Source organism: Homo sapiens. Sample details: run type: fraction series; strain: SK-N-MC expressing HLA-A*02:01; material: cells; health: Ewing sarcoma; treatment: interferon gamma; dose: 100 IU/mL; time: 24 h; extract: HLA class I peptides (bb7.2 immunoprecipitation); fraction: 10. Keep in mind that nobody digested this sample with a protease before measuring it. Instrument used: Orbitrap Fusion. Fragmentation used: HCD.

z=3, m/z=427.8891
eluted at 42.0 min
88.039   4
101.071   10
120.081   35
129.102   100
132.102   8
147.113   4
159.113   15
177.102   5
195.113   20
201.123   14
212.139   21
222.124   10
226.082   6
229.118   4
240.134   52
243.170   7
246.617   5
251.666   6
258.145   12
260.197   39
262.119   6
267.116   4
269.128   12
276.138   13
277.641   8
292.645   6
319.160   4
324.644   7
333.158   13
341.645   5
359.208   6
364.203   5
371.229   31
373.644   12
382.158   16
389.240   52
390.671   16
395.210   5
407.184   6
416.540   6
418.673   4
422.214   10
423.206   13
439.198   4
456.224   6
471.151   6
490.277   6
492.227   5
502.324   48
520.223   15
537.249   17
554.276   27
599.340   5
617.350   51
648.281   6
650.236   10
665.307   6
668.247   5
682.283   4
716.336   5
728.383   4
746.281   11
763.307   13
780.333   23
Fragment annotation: y1 132.10; y2 260.20; y3 389.24; y4 502.32; y4 2+ 251.67; y5 617.35; b2 276.14; b3 423.21; b4 537.25; b4 2+ 269.13; b5 665.31; b5 2+ 333.16; b6 780.33; b6 2+ 390.67; y2-NH3 243.17; y3-H2O 371.23; y5-H2O 599.34; y6-NH3 728.38; y6-H2O 2+ 364.20; b2-CH4SO 212.14; b3-CH4SO 359.21; b4-NH3 520.22; b5-NH3 648.28; b5-NH3 2+ 324.64; b6-CH4SO 716.34; b6-NH3 763.31; b6-NH3 2+ 382.16; a3 395.21; parent-NH3 3+ 422.21; internal DI-CO 201.12; internal DI 229.12; internal EK-H2O 240.13; internal EK 258.15; internal FN 262.12; D immonium 88.04; Q immonium 101.07; F immonium 120.08
Top candidate: KM(+15.99)FNQDIEKL
Confidence: 99%
Close rivals: none found
Modified residues: oxidation on M2; Calculated monoisotopic mass: 1280.6435 Da; Explained intensity: 67%; Bonds covered: 8 of 9; Organism: Homo sapiens